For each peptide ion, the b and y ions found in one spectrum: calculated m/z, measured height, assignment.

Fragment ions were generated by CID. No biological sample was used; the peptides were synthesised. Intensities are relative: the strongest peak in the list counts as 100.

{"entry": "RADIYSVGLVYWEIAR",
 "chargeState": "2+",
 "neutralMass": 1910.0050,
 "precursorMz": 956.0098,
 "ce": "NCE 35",
 "peakList": [[1568.847, 100, "y13"], [343.172, 41, "b3"], [1074.594, 32, "b10"], [1552.779, 32, "b13"], [1106.599, 27, "y9"], [1455.763, 26, "y12"], [1237.658, 24, "b11"], [712.372, 23, "b12²⁺"], [1292.700, 23, "y11"], [837.425, 17, "y6"], [975.526, 17, "b9"], [1736.901, 15, "b15"], [1754.911, 15, "y15"], [359.240, 14, "y3"], [805.420, 14, "b7"], [862.442, 14, "b8"], [936.494, 14, "y7"], [1683.874, 14, "y14"], [674.362, 9, "y5"], [1205.668, 9, "y10"], [1423.737, 9, "b12"], [456.257, 8, "b4"], [619.320, 8, "b5"], [706.352, 8, "b6"], [1665.864, 8, "b14"], [842.441, 6, "y14²⁺"], [1049.578, 6, "y8"], [776.893, 5, "b13²⁺"], [833.435, 5, "b14²⁺"], [868.954, 5, "b15²⁺"], [877.959, 5, "y15²⁺"], [488.283, 3, "y4"], [537.801, 3, "b10²⁺"], [646.854, 3, "y11²⁺"], [784.927, 2, "y13²⁺"]]}

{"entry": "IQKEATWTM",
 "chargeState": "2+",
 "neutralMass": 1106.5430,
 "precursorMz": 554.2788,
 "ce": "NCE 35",
 "peakList": [[866.408, 100, "y7"], [857.452, 45, "b7"], [242.150, 37, "b2"], [251.106, 32, "y2"], [479.753, 28, "b8²⁺"], [671.372, 27, "b6"], [570.325, 23, "b5"], [437.185, 19, "y3"], [958.499, 16, "b8"], [497.737, 15, "y8²⁺"], [538.233, 15, "y4"], [738.313, 10, "y6"], [429.229, 8, "b7²⁺"], [499.287, 8, "b4"], [994.466, 8, "y8"], [370.245, 4, "b3"], [609.270, 3, "y5"]]}

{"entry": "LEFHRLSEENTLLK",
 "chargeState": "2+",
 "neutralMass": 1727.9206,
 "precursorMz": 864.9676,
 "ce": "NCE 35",
 "peakList": [[670.370, 100, "y11²⁺"], [735.373, 70, "b12²⁺"], [743.904, 55, "y12²⁺"], [791.915, 50, "b13²⁺"], [678.831, 40, "b11²⁺"], [1012.521, 19, "b8"], [1469.738, 19, "b12"], [717.414, 18, "y6"], [1141.564, 17, "b9"], [628.307, 13, "b10²⁺"], [683.362, 10, "b5"], [588.372, 9, "y5"], [1582.822, 9, "b13"], [796.446, 8, "b6"], [1255.607, 8, "b10"], [571.285, 7, "b9²⁺"], [846.457, 7, "y7"], [1046.573, 7, "y9"], [883.478, 6, "b7"], [933.489, 6, "y8"], [1356.654, 5, "b11"], [373.281, 4, "y3"], [474.329, 4, "y4"], [527.261, 4, "b4"], [1202.674, 4, "y10"], [1339.733, 4, "y11"], [260.197, 3, "y2"], [506.764, 3, "b8²⁺"], [808.426, 3, "y13²⁺"], [442.243, 2, "b7²⁺"]]}

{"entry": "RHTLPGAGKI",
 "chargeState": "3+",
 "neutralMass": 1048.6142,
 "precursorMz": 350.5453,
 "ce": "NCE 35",
 "peakList": [[271.668, 100, "y6²⁺"], [508.299, 36, "b4"], [542.330, 16, "y6"], [254.653, 10, "b4²⁺"], [294.167, 5, "b2"], [445.277, 5, "y5"], [328.211, 4, "y7²⁺"], [395.215, 4, "b3"], [459.767, 4, "b9²⁺"], [331.690, 3, "b6²⁺"], [147.587, 2, "b2²⁺"], [198.111, 2, "b3²⁺"], [132.102, 1, "y1"], [303.180, 1, "b5²⁺"], [317.218, 1, "y3"], [367.209, 1, "b7²⁺"], [388.255, 1, "y4"]]}

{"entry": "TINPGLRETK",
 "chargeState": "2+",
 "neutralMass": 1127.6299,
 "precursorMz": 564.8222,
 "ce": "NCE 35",
 "peakList": [[457.756, 100, "y8²⁺"], [800.462, 61, "y7"], [881.484, 28, "b8"], [914.505, 28, "y8"], [248.160, 13, "y2"], [400.735, 12, "y7²⁺"], [215.139, 9, "b2"], [329.182, 8, "b3"], [533.304, 8, "y4"], [982.532, 7, "b9"], [514.298, 6, "y9²⁺"], [703.410, 4, "y6"], [441.246, 3, "b8²⁺"], [352.208, 2, "y6²⁺"], [426.235, 2, "b4"], [483.256, 2, "b5"], [646.388, 2, "y5"], [752.441, 2, "b7"], [491.769, 1, "b9²⁺"]]}

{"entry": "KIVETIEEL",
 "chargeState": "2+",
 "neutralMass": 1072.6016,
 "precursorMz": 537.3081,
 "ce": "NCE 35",
 "peakList": [[942.514, 100, "b8"], [813.472, 88, "b7"], [684.429, 69, "b6"], [471.761, 59, "b8²⁺"], [341.255, 37, "b3"], [470.297, 37, "b4"], [733.361, 35, "y6"], [390.187, 29, "y3"], [571.345, 24, "b5"], [604.319, 22, "y5"], [261.145, 18, "y2"], [503.271, 16, "y4"], [407.239, 10, "b7²⁺"], [342.718, 8, "b6²⁺"], [832.430, 8, "y7"], [242.186, 4, "b2"]]}